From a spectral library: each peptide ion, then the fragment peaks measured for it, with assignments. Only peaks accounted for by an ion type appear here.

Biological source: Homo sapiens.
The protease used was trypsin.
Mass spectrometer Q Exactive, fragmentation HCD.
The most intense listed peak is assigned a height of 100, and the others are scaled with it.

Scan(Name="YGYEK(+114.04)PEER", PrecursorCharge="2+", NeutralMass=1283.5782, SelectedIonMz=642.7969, peaks=[(136.076, 100, "imm. Y"), (530.259, 79, "y4"), (772.397, 27, "y5"), (304.162, 25, "y2"), (901.440, 23, "y6"), (221.093, 20, "b2"), (175.119, 14, "y1"), (193.098, 14, "a2"), (1121.523, 10, "y8"), (386.702, 8, "y5^2"), (1064.501, 8, "y7"), (384.156, 8, "b3"), (293.114, 7, "YE internal"), (532.755, 7, "y7^2"), (442.219, 7, "y6-H2O^2"), (535.254, 6, "YEK(+114.04) internal"), (265.119, 6, "YE-CO internal"), (372.189, 6, "EK(+114.04) internal"), (354.178, 5, "EK(+114.04)-H2O internal"), (883.429, 4, "y6-H2O"), (513.233, 4, "y4-NH3"), (755.340, 4, "b5"), (592.273, 3, "GYEK(+114.04) internal"), (350.135, 3, "GYE internal"), (433.206, 3, "y3"), (485.206, 2, "a4"), (561.267, 2, "y8^2"), (451.222, 2, "y6^2"), (513.196, 2, "b4"), (517.240, 2, "YEK(+114.04)-H2O internal"), (227.103, 2, "PE internal"), (512.245, 1, "y4-H2O"), (112.088, 1, "imm. R-NH3")])
Conf.: secure

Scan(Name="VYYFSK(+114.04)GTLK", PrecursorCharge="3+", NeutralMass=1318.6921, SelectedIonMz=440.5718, peaks=[(136.076, 100, "imm. Y"), (120.081, 35, "imm. F"), (235.145, 28, "a2"), (283.145, 20, "YF-CO internal"), (299.140, 16, "YY-CO internal"), (147.113, 15, "y1"), (129.103, 15, "y1-H2O"), (747.438, 14, "y6"), (130.087, 12, "y1-NH3"), (263.140, 9, "b2"), (894.507, 9, "y7"), (418.267, 8, "y4"), (260.197, 5, "y2"), (311.139, 4, "YF internal"), (201.124, 4, "y4-NH3^2"), (400.257, 4, "y4-H2O"), (235.109, 3, "FS internal"), (327.135, 3, "YY internal"), (660.406, 2, "y5"), (187.144, 2, "TL-CO internal"), (215.140, 2, "TL internal")])
Conf.: secure

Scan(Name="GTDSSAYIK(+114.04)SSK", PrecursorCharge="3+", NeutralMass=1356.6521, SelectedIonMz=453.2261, peaks=[(136.076, 100, "imm. Y"), (131.082, 92, "a2"), (563.317, 91, "y4"), (159.077, 56, "b2"), (321.177, 55, "y3"), (676.402, 46, "y5"), (129.103, 40, "y1-H2O"), (141.066, 33, "b2-H2O"), (272.088, 32, "DSS-H2O internal"), (839.464, 30, "y6"), (175.072, 30, "SS internal"), (147.113, 28, "y1"), (343.126, 25, "b4-H2O"), (130.087, 23, "y1-NH3"), (234.145, 19, "y2"), (203.066, 18, "DS internal"), (157.061, 16, "SS-H2O internal"), (501.195, 15, "b6-H2O"), (256.093, 14, "b3-H2O"), (910.501, 14, "y7"), (185.056, 12, "DS-H2O internal"), (361.135, 10, "b4"), (330.177, 8, "K(+114.04)S internal"), (664.259, 8, "b7-H2O"), (207.113, 7, "AY-CO internal"), (235.108, 7, "AY internal"), (290.099, 7, "DSS internal"), (356.230, 7, "IK(+114.04) internal"), (338.704, 6, "y5^2"), (545.305, 6, "y4-H2O"), (997.537, 6, "y8"), (322.141, 6, "SAY internal")])
Conf.: secure

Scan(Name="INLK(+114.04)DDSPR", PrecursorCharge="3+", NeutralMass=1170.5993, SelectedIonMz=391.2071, peaks=[(589.260, 100, "y5"), (359.204, 86, "y3"), (228.135, 61, "b2"), (175.119, 60, "y1"), (200.140, 56, "a2"), (474.233, 48, "y4"), (272.172, 45, "y2"), (831.398, 23, "y6"), (472.745, 21, "y7^2"), (211.108, 17, "b2-NH3"), (255.146, 16, "y2-NH3"), (158.093, 10, "y1-NH3"), (571.247, 10, "y5-H2O"), (416.201, 9, "y6^2"), (456.222, 9, "y4-H2O"), (341.220, 9, "b3")])
Conf.: secure

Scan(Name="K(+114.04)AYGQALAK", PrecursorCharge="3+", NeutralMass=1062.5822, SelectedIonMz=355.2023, peaks=[(136.076, 100, "imm. Y"), (218.150, 22, "y2"), (129.103, 20, "y1-H2O"), (147.113, 17, "y1"), (314.183, 16, "b2"), (587.353, 13, "y6"), (402.272, 13, "y4"), (130.087, 10, "y1-NH3"), (257.125, 10, "GQA internal"), (331.235, 8, "y3"), (186.088, 8, "GQ internal"), (570.326, 8, "y6-NH3"), (286.188, 7, "a2"), (477.248, 6, "b3"), (157.134, 5, "AL-CO internal"), (185.129, 5, "AL internal"), (200.140, 5, "y2-H2O"), (513.304, 5, "y5-NH3"), (101.072, 4, "imm. Q"), (370.209, 2, "GQAL internal"), (297.156, 2, "b2-NH3"), (534.269, 2, "b4"), (221.092, 2, "YG internal"), (662.329, 2, "b5"), (530.332, 2, "y5"), (296.174, 1, "b2-H2O"), (420.188, 1, "AYGQ internal"), (313.187, 1, "QAL internal"), (201.124, 1, "y2-NH3")])
Conf.: secure